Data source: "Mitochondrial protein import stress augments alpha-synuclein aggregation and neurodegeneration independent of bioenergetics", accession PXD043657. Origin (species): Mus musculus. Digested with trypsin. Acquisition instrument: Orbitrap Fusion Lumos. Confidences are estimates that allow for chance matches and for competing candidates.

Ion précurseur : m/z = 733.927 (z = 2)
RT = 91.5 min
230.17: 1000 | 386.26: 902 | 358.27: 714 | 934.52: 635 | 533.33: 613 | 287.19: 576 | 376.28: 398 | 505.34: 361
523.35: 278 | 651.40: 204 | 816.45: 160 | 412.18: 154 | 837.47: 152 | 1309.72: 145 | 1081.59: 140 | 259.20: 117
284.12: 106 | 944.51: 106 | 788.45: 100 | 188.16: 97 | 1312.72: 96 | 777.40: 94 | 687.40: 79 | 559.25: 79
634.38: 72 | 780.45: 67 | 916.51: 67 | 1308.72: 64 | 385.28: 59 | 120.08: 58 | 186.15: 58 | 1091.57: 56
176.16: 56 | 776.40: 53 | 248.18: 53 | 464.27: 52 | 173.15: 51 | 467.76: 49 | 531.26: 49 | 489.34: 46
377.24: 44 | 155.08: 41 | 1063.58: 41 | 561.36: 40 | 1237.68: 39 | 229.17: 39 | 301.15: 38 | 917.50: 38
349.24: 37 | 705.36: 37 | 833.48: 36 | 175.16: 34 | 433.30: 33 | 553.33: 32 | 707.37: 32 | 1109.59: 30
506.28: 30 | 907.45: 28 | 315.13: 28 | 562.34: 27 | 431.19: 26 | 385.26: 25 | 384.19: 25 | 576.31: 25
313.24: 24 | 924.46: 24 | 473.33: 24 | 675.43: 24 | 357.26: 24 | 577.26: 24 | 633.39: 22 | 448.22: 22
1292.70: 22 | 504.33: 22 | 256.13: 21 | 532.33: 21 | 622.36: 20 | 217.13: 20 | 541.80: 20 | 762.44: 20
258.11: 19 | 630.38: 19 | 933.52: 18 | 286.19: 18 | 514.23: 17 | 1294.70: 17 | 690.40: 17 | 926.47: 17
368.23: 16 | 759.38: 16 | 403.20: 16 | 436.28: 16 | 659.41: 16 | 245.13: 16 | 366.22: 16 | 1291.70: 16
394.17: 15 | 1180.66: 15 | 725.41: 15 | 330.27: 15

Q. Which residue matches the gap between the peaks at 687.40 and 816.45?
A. Gap 129.05: glutamate (E), residue mass 129.04.

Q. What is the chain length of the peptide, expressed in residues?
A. 9 amino acid residues.

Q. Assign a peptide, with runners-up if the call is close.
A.
1. [+229.1629]-GVFPGEQFK[+229.1629], 0.99

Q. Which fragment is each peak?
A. 376.28 [y1]; 523.35 [y2]; 651.40 [y3]; 780.45 [y4]; 837.47 [y5]; 934.52 [y6]; 467.76 [y6^2]; 1081.59 [y7]; 1180.66 [y8]; 287.19 [b1]; 386.26 [b2]; 533.33 [b3]; 630.38 [b4]; 687.40 [b5]; 816.45 [b6]; 944.51 [b7]; 1091.57 [b8]; 633.39 [y3-18]; 634.38 [y3-17]; 762.44 [y4-18]; 916.51 [y6-18]; 917.50 [y6-17]; 1063.58 [y7-18]; 259.20 [a1]; 358.27 [a2]; 505.34 [a3]; 659.41 [a5]; 788.45 [a6]; 725.41 [p-17^2]; 155.08 [PG internal]; 217.13 [FP-28 internal]; 245.13 [FP internal]; 258.11 [EQ internal]; 284.12 [PGE internal]; 315.13 [GEQ internal]; 412.18 [PGEQ internal]; 431.19 [FPGE internal]; 559.25 [PGEQF internal]; 120.08 [immonium F]; 230.17 [whole tag]